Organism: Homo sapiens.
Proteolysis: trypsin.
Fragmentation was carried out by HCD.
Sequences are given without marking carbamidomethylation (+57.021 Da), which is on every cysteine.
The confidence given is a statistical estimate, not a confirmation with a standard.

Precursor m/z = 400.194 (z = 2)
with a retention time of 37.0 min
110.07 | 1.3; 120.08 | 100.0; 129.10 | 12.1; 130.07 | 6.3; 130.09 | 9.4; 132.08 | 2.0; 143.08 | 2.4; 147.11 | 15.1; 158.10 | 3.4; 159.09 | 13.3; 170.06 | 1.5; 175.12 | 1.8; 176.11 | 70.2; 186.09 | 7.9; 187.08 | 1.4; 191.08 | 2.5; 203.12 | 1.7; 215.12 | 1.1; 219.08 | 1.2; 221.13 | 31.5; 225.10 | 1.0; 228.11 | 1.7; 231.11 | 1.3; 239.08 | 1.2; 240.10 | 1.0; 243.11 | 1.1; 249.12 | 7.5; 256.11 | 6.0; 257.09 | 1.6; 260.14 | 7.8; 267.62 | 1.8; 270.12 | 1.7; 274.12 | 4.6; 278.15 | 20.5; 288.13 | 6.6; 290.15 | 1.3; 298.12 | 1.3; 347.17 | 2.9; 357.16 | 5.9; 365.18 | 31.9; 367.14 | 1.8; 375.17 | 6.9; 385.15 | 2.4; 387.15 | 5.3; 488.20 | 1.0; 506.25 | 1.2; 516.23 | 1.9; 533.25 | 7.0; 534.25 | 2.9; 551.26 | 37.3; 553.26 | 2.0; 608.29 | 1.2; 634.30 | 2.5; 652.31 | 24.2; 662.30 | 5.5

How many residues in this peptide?
6 residues.

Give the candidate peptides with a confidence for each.
FTWSMK
Confidence: very high

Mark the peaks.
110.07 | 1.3 ?; 120.08 | 100.0 imm. F; 129.10 | 12.1 y1-H2O; 130.07 | 6.3 ?; 130.09 | 9.4 y1-NH3; 132.08 | 2.0 ?; 143.08 | 2.4 ?; 147.11 | 15.1 y1; 158.10 | 3.4 ?; 159.09 | 13.3 imm. W; 170.06 | 1.5 ?; 175.12 | 1.8 ?; 176.11 | 70.2 ?; 186.09 | 7.9 ?; 187.08 | 1.4 ?; 191.08 | 2.5 int SM-CO; 203.12 | 1.7 ?; 215.12 | 1.1 ?; 219.08 | 1.2 int SM; 221.13 | 31.5 a2; 225.10 | 1.0 ?; 228.11 | 1.7 ?; 231.11 | 1.3 b2-H2O; 239.08 | 1.2 ?; 240.10 | 1.0 ?; 243.11 | 1.1 ?; 249.12 | 7.5 b2; 256.11 | 6.0 int WS-H2O; 257.09 | 1.6 ?; 260.14 | 7.8 y2-H2O; 267.62 | 1.8 y4-NH3^2; 270.12 | 1.7 int TW-H2O; 274.12 | 4.6 int WS; 278.15 | 20.5 y2; 288.13 | 6.6 int TW; 290.15 | 1.3 ?; 298.12 | 1.3 ?; 347.17 | 2.9 y3-H2O; 357.16 | 5.9 int TWS-H2O; 365.18 | 31.9 y3; 367.14 | 1.8 ?; 375.17 | 6.9 int TWS; 385.15 | 2.4 ?; 387.15 | 5.3 ?; 488.20 | 1.0 ?; 506.25 | 1.2 ?; 516.23 | 1.9 ?; 533.25 | 7.0 y4-H2O; 534.25 | 2.9 ?; 551.26 | 37.3 y4; 553.26 | 2.0 ?; 608.29 | 1.2 ?; 634.30 | 2.5 y5-H2O; 652.31 | 24.2 y5; 662.30 | 5.5 ?